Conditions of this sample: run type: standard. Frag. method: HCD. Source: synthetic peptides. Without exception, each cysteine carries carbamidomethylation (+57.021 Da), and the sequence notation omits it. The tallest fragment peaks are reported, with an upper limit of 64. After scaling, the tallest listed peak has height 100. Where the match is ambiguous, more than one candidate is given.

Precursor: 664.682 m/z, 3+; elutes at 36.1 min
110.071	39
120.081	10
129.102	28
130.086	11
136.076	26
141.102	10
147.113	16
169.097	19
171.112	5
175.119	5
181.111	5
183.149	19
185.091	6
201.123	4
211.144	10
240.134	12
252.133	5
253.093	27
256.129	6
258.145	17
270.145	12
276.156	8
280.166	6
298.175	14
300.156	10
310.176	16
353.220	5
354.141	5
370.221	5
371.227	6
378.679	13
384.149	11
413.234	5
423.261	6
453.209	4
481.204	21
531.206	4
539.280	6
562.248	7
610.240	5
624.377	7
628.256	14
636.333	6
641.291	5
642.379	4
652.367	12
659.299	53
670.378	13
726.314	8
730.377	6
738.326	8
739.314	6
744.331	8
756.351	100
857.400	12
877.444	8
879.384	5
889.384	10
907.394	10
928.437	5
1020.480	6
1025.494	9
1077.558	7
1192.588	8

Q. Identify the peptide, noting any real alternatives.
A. EKEGLLPISPATPPGNDEK
Confidence in the match: 99%

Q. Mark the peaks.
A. 129.10 is y1-H2O, 130.09 is y1-NH3, 141.10 is int. PA-CO, 147.11 is y1, 169.10 is int. PA, 171.11 is int. GL, 183.15 is int. LP-CO, 185.09 is b3-H2O 2+, 201.12 is int. IS, 211.14 is int. LP, 240.13 is b2-H2O, 252.13 is int. PPG, 256.13 is int. SPA, 258.15 is b2, 270.15 is b5-H2O 2+, 276.16 is y2, 280.17 is int. PIS-H2O, 298.18 is int. PIS, 300.16 is int. EGL, 378.68 is y7 2+, 384.15 is int. PGND, 481.20 is int. PPGND, 539.28 is b5-H2O, 562.25 is y5, 641.29 is y6-H2O, 642.38 is a6, 652.37 is b6-H2O, 659.30 is y6, 670.38 is b6, 756.35 is y7, 857.40 is y8, 928.44 is y9, 1025.49 is y10

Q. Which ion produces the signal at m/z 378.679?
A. At m/z 378.679 the ion is y7 2+, which denotes the last 7 residues (PPGNDEK), charge 2+.